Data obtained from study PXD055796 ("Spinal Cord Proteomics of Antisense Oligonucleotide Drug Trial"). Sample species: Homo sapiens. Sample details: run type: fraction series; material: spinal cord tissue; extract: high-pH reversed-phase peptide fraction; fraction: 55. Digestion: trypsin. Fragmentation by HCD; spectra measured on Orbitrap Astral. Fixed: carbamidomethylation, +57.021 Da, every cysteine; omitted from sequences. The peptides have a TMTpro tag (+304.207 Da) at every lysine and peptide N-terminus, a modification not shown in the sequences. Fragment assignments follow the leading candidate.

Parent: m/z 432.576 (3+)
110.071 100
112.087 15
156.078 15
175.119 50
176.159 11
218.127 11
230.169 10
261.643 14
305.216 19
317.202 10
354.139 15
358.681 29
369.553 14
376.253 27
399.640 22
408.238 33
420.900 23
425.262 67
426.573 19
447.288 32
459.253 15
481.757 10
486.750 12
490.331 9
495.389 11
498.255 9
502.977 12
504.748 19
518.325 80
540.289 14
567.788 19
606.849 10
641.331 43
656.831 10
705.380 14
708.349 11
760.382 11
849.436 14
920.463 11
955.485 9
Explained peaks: 175.119 = y1 | 425.262 = y3 | 540.289 = y4 | 641.331 = y5 | 849.436 = y7 | 920.463 = y8 | 376.253 = b1 | 447.288 = b2 | 518.325 = b3 | 408.238 = y3-NH3 | 261.643 = y4-H2O²⁺ | 760.382 = y6-H2O | 490.331 = a3 | 426.573 = p-H2O³⁺ | 354.139 = int. HTD | 110.071 = immonium H | 112.087 = immonium R-NH3 | 305.216 = whole tag
Putative IDs: {"AAAHTDHLR": 0.99}
PTMs: only the fixed ones; Formula: C49[13C]7H91N17[15N]2O16; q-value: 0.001; Precursor neutral mass: 1294.706 Da; Residues whose order the peaks leave open: H7-L8